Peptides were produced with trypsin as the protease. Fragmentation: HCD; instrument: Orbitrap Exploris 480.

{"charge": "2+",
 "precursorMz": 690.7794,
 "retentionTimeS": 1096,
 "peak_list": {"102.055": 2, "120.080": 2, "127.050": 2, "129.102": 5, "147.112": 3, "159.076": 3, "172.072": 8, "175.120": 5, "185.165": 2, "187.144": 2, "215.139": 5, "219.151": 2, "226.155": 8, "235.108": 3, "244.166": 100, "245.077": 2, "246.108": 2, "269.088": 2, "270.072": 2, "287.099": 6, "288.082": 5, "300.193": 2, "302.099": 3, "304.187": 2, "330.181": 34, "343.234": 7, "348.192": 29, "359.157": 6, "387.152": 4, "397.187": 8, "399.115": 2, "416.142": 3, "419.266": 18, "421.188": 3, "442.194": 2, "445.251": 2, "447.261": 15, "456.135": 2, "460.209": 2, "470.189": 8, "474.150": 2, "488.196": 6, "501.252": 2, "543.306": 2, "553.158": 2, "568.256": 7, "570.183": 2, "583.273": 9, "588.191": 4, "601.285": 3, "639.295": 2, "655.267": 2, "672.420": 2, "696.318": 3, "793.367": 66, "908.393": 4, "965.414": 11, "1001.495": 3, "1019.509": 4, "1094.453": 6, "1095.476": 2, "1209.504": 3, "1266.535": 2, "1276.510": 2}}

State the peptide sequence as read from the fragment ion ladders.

The 2+ precursor ion, m/z 690.7794, has neutral mass 1379.544 Da.

Here is the y series, read from the C-terminus and starting from water plus a proton (19.018):
y1 175.120: +156.102 = R
y3 421.188: +246.068 = tentatively D + M, order unknown
y4 568.256: +147.068 = F
y5 639.295: +71.039 = A
y6 696.318: +57.023 = G
y7 793.367: +97.049 = P
y8 908.393: +115.026 = D
y9 965.414: +57.021 = G
y10 1094.453: +129.039 = E
MH+ exceeds the last y ion by 286.10, corresponding to an unassigned stretch

The b series is read from the N-terminus and starts from a proton (1.007):
b2 172.072: +171.065 = tentatively G + N, order unknown
b3 287.099: +115.027 = D
b4 416.142: +129.043 = E
b6 588.191: +172.049 = tentatively D + G, order unknown

These steps get as far as (171.065 Da)DEGDPGAF(246.068 Da)R, leaving the gaps open.

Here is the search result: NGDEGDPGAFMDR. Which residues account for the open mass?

171.065 Da is NG, whose residues add up to 171.064.
246.068 Da is MD, whose residues add up to 246.067.
Peptide mass: 1379.541 Da (calculated).

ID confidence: 99%
Assignments:
- 793.367: y7
- 965.414: y9
- 172.072: b2
- 397.187: y7++
- 568.256: y4
- 1094.453: y10
- 287.099: b3
- 175.120: y1
- 908.393: y8
- 588.191: b6
- 696.318: y6
- 302.099: int. GDE
- 421.188: y3
- 416.142: b4
- 120.080: imm F
- 270.072: b3-NH3
- 399.115: b4-NH3
- 639.295: y5
- 570.183: b6-H2O
- 269.088: b3-H2O
- 456.135: b5-NH3
- 102.055: imm E